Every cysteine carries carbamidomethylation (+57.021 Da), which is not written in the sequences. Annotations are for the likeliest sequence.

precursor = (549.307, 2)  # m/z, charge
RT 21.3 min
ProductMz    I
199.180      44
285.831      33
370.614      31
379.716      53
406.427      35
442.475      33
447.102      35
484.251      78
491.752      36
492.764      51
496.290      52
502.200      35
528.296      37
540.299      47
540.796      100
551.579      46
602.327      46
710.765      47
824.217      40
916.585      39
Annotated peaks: {"602.327": "y6", "379.716": "y7 2+", "492.764": "y9 2+", "496.290": "b4", "484.251": "y9-NH3 2+", "540.299": "precursor-H2O 2+", "540.796": "precursor-NH3 2+"}
Peptide: IPERPATASR
How sure: 90%
Chemical formula: C46H80N16O15
Calculated mass: 1096.5989 Da
Share of listed intensity explained: 46%
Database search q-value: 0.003
Source protein: FCP1 homology domain-containing protein (CTHT_0056880, G0SCE0)
Organism: Chaetomium thermophilum
Order not shown by the fragments: P2-E3, P5-R10

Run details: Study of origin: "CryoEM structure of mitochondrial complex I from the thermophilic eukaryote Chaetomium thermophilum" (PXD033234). The sample analysed here came from Thermochaetoides thermophila. Conditions of this sample: material: purified mitochondrial complex I. The digest was prepared with trypsin. MS/MS on Orbitrap Fusion Lumos, fragmentation by HCD.